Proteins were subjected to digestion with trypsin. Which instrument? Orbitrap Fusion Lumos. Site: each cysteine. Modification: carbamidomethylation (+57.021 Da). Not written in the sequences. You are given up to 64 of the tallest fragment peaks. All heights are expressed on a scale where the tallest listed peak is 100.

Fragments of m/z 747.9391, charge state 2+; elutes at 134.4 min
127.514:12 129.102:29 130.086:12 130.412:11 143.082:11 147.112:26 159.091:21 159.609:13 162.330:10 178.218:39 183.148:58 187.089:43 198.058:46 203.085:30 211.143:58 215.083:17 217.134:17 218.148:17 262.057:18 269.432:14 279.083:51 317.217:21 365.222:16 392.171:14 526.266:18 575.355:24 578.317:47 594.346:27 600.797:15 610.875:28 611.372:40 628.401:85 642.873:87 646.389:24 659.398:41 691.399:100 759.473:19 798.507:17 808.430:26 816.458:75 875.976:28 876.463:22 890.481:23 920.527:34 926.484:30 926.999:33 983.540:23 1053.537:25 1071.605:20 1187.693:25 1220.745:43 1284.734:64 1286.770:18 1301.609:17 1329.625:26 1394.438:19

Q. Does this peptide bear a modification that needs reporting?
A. Yes, it has oxidation on M5.

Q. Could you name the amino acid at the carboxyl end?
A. That is lysine (K).

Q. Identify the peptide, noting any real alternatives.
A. IPPPM(ox)AIIAPLFAK (99%)

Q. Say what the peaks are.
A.
147.112,y1
218.148,y2
365.222,y3
575.355,y5
646.389,y6
759.473,y7
1187.693,y11
594.346,y11^2
1284.734,y12
642.873,y12^2
691.399,y13^2
211.143,b2
920.527,b9
129.102,y1-H2O
130.086,y1-NH3
1220.745,y12-CH4SO
610.875,y12-CH4SO^2
659.398,y13-CH4SO^2
183.148,a2
526.266,int(PPM(ox)AI)
611.372,y12-CH4SO^2 13C

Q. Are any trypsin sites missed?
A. No site was missed.

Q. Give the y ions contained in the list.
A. y1, y2, y3, y5, y6, y7, y11, y12 and y13.

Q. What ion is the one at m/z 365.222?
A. That peak, m/z 365.222, is y3: the last 3 residues (FAK), charge 1+.